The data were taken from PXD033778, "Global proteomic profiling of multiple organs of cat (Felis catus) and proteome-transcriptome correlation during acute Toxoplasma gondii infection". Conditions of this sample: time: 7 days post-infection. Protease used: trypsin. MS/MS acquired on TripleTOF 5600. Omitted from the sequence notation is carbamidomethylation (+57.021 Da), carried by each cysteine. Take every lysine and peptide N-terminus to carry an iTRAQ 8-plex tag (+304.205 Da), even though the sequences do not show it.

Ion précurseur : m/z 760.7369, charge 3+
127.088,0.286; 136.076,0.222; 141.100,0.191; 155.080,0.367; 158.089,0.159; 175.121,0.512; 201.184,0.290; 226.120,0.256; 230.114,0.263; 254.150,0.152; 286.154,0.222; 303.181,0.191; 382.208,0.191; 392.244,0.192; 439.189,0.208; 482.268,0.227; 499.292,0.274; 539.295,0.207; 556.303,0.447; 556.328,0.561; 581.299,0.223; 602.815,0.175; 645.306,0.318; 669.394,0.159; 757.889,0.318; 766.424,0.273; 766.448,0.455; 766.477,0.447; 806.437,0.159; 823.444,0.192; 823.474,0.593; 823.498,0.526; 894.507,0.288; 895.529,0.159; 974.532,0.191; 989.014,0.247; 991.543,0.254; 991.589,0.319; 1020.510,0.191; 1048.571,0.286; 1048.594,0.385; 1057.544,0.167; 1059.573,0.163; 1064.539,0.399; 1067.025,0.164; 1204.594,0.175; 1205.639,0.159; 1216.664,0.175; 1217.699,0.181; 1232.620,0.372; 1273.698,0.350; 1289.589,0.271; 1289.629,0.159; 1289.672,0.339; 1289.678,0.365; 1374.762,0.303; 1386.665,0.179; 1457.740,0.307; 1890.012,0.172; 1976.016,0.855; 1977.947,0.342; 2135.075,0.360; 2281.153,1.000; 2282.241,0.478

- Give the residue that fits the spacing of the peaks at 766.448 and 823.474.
  Here the gap is 57.026, a match for glycine (G) with its residue mass of 57.021.

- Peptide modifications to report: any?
  Nope.

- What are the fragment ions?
  158.089 y1-NH3 | 175.121 y1 | 226.120 int(GPA) | 254.150 int(GPV) | 286.154 y3-NH3 | 303.181 y3 | 392.244 b1 | 482.268 y5-NH3 | 499.292 y5 | 539.295 y6-NH3 | 556.328 y6 | 581.299 b9²⁺ | 669.394 y7 | 757.889 b14²⁺ | 766.448 y8 | 806.437 y9-NH3 | 823.474 y9 | 894.507 y10 | 974.532 y11-NH3 | 1048.594 y12 | 1064.539 b8 | 1216.664 y14 | 1232.620 b10 | 1273.698 y15 | 1289.629 b11 | 1374.762 y16 | 1386.665 b12 | 1457.740 b13

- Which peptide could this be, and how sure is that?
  {"SGDRGETGPAGPAGPIGPVGAR": "secure, 99%"}

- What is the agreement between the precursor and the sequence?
  -1.6 ppm, based on a calculated m/z of 760.7381.

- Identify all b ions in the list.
  b1, b8, b9, b10, b11, b12, b13 and b14.